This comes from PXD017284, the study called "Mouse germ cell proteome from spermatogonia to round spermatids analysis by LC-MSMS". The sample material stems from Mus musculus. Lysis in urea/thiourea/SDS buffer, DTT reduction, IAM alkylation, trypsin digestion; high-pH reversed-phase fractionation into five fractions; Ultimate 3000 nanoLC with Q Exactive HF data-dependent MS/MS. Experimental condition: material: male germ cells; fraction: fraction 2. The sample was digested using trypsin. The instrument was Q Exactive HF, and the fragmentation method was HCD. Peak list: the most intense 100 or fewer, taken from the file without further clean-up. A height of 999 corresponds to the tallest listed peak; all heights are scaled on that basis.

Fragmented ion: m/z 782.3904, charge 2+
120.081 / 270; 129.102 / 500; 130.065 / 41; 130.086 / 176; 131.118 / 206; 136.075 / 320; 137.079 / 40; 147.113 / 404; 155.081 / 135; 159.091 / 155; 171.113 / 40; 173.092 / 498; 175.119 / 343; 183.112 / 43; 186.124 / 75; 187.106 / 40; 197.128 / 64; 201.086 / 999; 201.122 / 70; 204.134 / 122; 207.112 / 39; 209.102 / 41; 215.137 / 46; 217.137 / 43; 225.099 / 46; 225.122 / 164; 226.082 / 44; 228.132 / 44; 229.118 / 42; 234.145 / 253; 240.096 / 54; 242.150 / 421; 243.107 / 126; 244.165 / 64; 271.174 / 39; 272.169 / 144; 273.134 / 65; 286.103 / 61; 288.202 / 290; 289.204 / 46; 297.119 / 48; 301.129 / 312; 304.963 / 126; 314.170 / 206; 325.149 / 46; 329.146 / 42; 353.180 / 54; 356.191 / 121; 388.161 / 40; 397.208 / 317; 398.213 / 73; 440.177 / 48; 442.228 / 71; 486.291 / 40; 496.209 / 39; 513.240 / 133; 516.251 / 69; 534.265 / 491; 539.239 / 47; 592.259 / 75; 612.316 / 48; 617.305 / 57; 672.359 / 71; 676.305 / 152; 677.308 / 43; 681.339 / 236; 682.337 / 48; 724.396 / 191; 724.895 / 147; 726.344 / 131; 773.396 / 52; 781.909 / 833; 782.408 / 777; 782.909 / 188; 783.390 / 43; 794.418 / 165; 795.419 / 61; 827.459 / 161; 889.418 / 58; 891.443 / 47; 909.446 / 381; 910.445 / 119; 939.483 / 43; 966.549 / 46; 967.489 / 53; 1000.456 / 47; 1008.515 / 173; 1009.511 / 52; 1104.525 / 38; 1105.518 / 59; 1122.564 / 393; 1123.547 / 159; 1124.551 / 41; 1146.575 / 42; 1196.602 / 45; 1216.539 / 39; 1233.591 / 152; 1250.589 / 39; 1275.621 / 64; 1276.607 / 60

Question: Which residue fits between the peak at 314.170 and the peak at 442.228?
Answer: Between the peaks lies a gap of 128.058, matching glutamine (Q), for which the residue mass is 128.059.

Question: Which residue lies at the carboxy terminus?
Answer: Lysine [K].

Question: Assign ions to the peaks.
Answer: b2 (201.09); y1-H2O (129.10); a2 (173.09); y4 (534.27); int(LQ) (242.15); y1 (147.11); y9 (1122.56); y7 (909.45); imm. Y (136.08); y3 (397.21); int(HY) (301.13); imm. F (120.08); y2 (234.15); y5 (681.34); b3 (314.17); y1-NH3 (130.09); y8 (1008.52); y6 (794.42); y10-NH3 (1233.59); int(QN) (243.11); int(LQN) (356.19); y7 iso1 (910.45); y3 iso1 (398.21); b4 (442.23); int(DL-CO) (201.12); y4-H2O (516.25); int(HY-CO) (273.13); y6 iso1 (795.42); y9-NH3 (1105.52); y10-NH3²⁺ (617.31); p-H2O²⁺ (773.40); y8 iso1 (1009.51); y5 iso1 (682.34); b5-NH3 (539.24); y7-H2O (891.44); int(DL) (229.12); int(NVD) (329.15); int(HYS) (388.16); imm. Y iso1 (137.08)

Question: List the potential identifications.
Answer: AELQNVDLFHYSK (confidence 0.99)